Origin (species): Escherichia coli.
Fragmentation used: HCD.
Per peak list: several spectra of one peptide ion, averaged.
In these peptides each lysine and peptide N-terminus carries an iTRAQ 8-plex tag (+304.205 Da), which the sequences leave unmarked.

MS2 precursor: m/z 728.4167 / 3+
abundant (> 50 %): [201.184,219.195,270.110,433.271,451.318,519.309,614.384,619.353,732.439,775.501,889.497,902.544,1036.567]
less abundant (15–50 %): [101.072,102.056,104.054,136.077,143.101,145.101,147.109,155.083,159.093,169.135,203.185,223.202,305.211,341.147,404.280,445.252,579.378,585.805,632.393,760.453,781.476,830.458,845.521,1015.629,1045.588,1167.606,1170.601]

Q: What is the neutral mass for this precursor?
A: Subtract 1.00728 from the m/z and multiply the result by 3: 2182.228 Da.

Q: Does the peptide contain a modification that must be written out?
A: No, there is none to report.

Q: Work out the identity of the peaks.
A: y1 +K = 451.32 | y3 +GA = 579.38 | y5 +PV = 775.50 | b1 +V = 404.28 | b2 +D = 519.31 | b3 +I = 632.39 | b4 +Q = 760.45 | b5 +E = 889.50 | b6 +F = 1036.57 | b7 +M = 1167.61 | b3-H2O = 614.38 | immonium Q = 101.07 | immonium E = 102.06 | immonium M = 104.05 | whole tag = 305.21

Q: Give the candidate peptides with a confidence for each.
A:
  VDIQEFMIQPVGAK (confidence 99%)

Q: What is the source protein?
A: Enolase (eno, P0A6P9), residues 164 to 177.